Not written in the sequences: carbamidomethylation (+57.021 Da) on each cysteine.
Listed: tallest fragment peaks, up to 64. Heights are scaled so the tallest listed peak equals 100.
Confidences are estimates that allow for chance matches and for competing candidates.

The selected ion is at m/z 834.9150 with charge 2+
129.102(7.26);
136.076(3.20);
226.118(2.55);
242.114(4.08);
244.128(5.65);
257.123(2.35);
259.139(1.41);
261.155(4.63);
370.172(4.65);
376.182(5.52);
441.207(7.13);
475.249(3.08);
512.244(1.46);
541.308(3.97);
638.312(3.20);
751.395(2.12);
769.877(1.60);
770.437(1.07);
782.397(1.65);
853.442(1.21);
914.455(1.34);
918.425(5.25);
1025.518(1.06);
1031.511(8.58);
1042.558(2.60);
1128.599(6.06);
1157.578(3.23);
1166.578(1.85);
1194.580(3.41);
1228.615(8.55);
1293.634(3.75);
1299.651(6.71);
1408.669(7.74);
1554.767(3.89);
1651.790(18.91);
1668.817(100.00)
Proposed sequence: EEPRYISVGYVDNK (90%)
Mods: none | Mass error: -0.0 ppm | Share of listed intensity explained: 65% | Neutral mass: 1667.815 Da | Cleavage: one end was not made by the enzyme | Residues the ladder does not order: E1-R4, Y5-G9, N13-K14
Interpreted peaks:
m/z 129.102: y1-H2O
m/z 136.076: Imm-Y
m/z 244.128: y2-NH3
m/z 261.155: y2
m/z 376.182: y3
m/z 475.249: y4
m/z 512.244: b4
m/z 638.312: y5
m/z 1031.511: b9
m/z 1157.578: y10
m/z 1166.578: a10
m/z 1194.580: b10
m/z 1293.634: b11
m/z 1408.669: b12
m/z 1668.817: parent

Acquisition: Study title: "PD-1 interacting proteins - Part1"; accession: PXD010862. Taxonomy: Mus musculus. Sample details: material: CD4+ effector T cells; extract: Strep-Tactin affinity purification of PD-1 complexes. The sample was digested using trypsin. Tandem mass spectra were obtained on Orbitrap Fusion Lumos. Fragments with a clear isotope pattern were recalculated as singly charged ions.